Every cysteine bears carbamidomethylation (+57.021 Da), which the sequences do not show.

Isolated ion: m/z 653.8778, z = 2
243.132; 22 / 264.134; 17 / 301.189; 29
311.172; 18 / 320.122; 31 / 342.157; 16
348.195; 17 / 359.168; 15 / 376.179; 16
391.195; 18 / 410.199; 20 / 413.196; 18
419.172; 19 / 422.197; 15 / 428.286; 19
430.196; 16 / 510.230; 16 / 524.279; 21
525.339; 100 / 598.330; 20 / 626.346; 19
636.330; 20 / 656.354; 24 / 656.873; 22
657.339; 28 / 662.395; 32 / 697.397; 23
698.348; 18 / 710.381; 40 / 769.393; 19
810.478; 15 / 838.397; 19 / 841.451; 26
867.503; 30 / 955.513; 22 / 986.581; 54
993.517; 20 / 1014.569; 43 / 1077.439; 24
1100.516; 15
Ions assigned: 320.122 b3, 428.286 y4, 525.339 y5, 662.395 y6
Rank 1: FGDVILHPPLAK
Reliability: high, 90%
Alternatives: none
Modifications: none | Calculated monoisotopic mass: 1305.7445 Da | Mass error: -2.6 ppm | Share of listed intensity explained: 19% | Bonds covered: 4 of 11 | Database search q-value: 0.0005 | Neutral mass: 1305.741 Da

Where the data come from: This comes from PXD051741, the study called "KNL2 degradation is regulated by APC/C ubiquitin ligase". organism=Arabidopsis thaliana. Sample conditions: extract: IgG bead affinity purification, in-gel tryptic digest. Cleavage enzyme: trypsin. The instrument in this experiment was maXis.